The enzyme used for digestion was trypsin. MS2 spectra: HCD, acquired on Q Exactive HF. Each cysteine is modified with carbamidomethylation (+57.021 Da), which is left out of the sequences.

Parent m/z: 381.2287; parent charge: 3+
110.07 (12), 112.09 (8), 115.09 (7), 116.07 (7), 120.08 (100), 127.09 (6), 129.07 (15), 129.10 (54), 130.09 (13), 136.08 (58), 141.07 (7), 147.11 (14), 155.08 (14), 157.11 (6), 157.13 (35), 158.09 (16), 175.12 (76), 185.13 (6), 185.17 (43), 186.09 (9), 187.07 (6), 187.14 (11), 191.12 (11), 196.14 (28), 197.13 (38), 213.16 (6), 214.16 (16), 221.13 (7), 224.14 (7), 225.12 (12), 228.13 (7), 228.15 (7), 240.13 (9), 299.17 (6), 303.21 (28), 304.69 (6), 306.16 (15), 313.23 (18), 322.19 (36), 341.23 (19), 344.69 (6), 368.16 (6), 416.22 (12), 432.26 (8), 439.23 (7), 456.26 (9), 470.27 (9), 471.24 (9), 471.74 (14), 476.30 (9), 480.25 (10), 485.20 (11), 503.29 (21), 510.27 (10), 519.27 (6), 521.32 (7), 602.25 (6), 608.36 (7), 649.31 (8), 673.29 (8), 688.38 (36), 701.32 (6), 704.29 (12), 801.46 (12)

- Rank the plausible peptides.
  LVQLGQAEKR - 99%

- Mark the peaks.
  {"112.09": "imm(R-NH3)", "157.11": "y1-H2O", "158.09": "y1-NH3", "175.12": "y1", "185.17": "a2", "213.16": "b2", "299.17": "internal QLG", "303.21": "y2", "344.69": "y6²⁺", "432.26": "y3", "456.26": "y8-H2O²⁺", "503.29": "y4", "688.38": "y6", "801.46": "y7"}

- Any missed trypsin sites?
  1: after K9.

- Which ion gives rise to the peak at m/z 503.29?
  The annotation at m/z 503.29 is y4, which stands for the last 4 residues (AEKR), charge 1+.

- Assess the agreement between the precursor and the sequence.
  Calc. m/z 381.2278, error +2.4 ppm.

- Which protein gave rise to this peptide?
  Ubiquinone biosynthesis protein COQ9, mitochondrial (Coq9, Q8K1Z0), residues 162 to 171.